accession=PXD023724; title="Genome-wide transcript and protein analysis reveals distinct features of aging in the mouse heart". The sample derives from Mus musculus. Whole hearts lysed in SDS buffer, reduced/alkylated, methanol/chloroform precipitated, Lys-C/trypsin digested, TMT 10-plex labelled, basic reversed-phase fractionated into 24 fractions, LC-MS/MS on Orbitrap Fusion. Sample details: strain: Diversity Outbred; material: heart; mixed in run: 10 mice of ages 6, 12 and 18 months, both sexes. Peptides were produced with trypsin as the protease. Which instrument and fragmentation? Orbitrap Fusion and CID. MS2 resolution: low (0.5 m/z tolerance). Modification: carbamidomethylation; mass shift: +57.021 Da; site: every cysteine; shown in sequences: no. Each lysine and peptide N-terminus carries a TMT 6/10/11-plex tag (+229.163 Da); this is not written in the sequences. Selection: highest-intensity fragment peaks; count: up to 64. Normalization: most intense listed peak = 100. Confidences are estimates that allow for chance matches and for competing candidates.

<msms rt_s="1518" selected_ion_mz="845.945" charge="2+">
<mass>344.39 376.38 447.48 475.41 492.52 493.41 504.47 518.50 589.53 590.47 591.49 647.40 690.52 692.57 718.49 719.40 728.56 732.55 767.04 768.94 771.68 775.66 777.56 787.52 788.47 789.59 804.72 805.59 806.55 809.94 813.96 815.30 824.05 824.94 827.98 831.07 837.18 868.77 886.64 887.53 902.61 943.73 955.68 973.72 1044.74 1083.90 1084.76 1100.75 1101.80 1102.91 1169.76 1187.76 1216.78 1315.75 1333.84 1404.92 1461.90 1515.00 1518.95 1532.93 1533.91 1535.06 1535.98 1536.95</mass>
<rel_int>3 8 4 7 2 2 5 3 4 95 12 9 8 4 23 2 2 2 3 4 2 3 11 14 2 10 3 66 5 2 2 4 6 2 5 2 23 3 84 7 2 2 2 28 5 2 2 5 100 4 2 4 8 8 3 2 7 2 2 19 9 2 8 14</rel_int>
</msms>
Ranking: {"GGMN(deam)GASPPTSQK": "firm, 98%"}
Modified residues: deamidation on N4; Elemental formula: C65[13C]8H121N17[15N]2O24S; Backbone bonds with an ion: 12 of 12; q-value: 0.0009; Protein: Myomesin-1 (Myom1, Q62234); Location: 839-851; Order taken from the database: none
Ions assigned: 1101.80 [y9]; 590.47 [b4]; 886.64 [y6]; 805.59 [b7]; 973.72 [y7]; 718.49 [b6]; 837.18 [parent-18^2+]; 787.52 [b7-18]; 591.49 [y3]; 777.56 [a7]; 789.59 [y5]; 647.40 [b5]; 690.52 [a6]; 1216.78 [y10]; 376.38 [y1]; 1315.75 [b12]; 887.53 [y6 iso1]; 475.41 [b3]; 1044.74 [y8]; 504.47 [y2]; 1100.75 [b10]; 806.55 [b7 iso1]; 1187.76 [b11]; 1102.91 [y9 iso1]; 447.48 [a3]; 692.57 [y4]; 344.39 [b2]; 868.77 [y6-18]; 1404.92 [y12]; 955.68 [y7-18]; 719.40 [b6 iso1]; 902.61 [b8]